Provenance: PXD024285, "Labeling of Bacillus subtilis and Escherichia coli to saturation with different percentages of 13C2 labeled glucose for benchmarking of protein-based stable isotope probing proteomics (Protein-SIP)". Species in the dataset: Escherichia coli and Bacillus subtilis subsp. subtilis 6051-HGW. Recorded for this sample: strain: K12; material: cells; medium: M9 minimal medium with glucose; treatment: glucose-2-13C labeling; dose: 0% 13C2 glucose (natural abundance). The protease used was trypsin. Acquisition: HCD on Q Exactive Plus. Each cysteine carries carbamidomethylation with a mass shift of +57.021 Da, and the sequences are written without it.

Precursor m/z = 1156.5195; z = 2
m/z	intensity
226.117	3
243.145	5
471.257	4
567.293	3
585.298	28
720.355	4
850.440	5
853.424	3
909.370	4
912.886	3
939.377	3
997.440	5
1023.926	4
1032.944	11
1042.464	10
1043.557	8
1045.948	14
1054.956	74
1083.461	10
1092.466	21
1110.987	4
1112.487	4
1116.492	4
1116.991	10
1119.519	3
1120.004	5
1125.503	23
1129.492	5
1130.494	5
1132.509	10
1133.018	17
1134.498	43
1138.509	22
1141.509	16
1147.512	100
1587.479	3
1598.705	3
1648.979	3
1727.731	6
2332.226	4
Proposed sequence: VENKNPGNSSPITSESNTVDGK with a calcium ion in place of two protons (+37.947 Da) (unlocalised) [low, 40%] or other [low, 60%]
Precursor neutral mass: 2311.024 Da
Peak assignments:
mz,ion
243.145,int(NK)
471.257,b4+
567.293,b5-H2O+
585.298,b5+
720.355,y7+
853.424,b8+
912.886,y18-NH3++
997.440,b19++
1042.464,y20++
1045.948,b20-H2O++
1054.956,b20++
1083.461,b21++
1147.512,parent-H2O++
1727.731,y17+